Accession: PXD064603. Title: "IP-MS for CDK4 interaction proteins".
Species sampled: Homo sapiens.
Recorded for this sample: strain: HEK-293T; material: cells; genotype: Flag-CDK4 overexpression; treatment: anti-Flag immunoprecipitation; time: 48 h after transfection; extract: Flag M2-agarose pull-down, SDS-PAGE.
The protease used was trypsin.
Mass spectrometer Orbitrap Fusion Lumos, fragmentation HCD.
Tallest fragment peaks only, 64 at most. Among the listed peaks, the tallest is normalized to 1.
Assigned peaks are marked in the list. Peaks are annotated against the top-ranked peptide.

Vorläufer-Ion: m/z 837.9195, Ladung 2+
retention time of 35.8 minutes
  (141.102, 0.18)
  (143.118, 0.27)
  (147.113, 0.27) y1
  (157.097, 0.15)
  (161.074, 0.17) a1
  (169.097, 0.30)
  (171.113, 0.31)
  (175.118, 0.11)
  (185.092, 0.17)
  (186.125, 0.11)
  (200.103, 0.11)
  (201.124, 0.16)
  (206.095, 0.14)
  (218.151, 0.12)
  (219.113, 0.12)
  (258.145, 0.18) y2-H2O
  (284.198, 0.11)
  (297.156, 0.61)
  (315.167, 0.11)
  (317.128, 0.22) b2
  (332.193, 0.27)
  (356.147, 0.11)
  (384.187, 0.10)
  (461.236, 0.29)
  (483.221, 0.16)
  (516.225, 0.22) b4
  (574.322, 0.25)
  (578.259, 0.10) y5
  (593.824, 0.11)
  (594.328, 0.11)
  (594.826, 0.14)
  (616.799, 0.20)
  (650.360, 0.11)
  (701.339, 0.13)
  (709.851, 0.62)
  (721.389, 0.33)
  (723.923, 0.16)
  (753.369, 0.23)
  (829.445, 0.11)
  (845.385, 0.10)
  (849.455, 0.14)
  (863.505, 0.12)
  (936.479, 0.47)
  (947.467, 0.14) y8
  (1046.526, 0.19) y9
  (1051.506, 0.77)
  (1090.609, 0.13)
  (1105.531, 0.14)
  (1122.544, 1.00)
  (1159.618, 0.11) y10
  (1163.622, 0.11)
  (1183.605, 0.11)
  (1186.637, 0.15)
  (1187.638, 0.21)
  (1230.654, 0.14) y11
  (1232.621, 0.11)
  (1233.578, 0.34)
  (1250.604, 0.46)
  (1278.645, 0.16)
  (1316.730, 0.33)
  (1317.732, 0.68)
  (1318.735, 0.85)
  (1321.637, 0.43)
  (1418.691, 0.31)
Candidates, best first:
1. (+57.02)-MQQALVQLQAAC(+57.02)EK (very low)